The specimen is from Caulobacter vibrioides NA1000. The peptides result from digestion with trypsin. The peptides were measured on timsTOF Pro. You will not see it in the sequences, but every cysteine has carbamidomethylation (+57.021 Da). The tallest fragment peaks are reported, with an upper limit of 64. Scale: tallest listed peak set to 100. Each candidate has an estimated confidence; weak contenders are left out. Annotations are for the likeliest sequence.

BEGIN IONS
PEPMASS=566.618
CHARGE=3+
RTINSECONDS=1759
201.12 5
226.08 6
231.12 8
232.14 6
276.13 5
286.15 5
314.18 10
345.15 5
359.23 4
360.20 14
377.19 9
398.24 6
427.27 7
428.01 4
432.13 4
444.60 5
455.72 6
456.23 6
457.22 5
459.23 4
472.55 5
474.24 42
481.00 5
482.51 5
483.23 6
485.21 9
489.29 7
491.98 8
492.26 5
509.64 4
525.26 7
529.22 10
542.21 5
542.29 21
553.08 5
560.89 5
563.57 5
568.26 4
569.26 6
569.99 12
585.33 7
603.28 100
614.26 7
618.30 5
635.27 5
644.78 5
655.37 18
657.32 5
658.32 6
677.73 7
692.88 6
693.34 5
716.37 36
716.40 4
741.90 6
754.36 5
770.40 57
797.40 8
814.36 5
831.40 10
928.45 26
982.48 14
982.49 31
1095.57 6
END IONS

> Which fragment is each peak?
- 232.14: y2
- 360.20: y4
- 474.24: y5
- 603.28: y6
- 716.37: y7
- 831.40: y8
- 928.45: y9
- 314.18: b3
- 427.27: b4
- 542.29: b5
- 655.37: b6
- 770.40: b7
- 982.48: b9
- 1095.57: b10
- 286.15: y3-NH3
- 457.22: y5-NH3
- 814.36: y8-NH3
- 455.72: y9-H2O^2
- 525.26: b5-NH3
- 377.19: b7-NH3^2
- 483.23: b9-NH3^2

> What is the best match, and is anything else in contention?
GQKIDLDPDIENGAGR (very high)

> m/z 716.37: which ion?
m/z 716.37 is y7: the last 7 residues (IENGAGR), charge 1+.

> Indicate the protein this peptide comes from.
Uncharacterized protein (CCNA_01480, A0A0H3C815), residues 118 to 133.